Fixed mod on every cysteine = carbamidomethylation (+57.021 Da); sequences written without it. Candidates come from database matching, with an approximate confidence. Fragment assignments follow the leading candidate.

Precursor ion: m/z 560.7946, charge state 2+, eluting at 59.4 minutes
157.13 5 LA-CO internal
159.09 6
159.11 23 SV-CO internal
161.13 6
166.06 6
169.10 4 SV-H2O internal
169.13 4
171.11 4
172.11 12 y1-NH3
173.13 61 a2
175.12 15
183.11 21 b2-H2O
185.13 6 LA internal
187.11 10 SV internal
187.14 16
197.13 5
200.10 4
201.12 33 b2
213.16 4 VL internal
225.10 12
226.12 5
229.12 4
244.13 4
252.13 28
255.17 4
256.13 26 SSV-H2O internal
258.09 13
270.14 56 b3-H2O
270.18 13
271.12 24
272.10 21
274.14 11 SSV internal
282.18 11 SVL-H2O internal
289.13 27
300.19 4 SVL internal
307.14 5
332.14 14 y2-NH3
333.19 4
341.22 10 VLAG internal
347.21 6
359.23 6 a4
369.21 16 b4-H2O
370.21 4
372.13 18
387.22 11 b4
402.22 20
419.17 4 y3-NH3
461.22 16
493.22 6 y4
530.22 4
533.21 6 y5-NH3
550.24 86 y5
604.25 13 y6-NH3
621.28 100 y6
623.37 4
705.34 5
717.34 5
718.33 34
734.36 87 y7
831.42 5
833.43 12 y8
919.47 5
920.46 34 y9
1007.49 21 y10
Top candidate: ISSVLAGGSCR(me)
Estimated probability: 0.85
Modified residues: methylation on R11; Mass error: +3.6 ppm; Explained intensity: 67%; Cleavages seen: 7 of 10; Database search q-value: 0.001; Neutral mass: 1119.575 Da; Residues whose order the peaks leave open: G8-R11

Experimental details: This one is from Mus musculus. The enzyme used for digestion was trypsin. Precursors were fragmented using HCD; instrument: Q Exactive.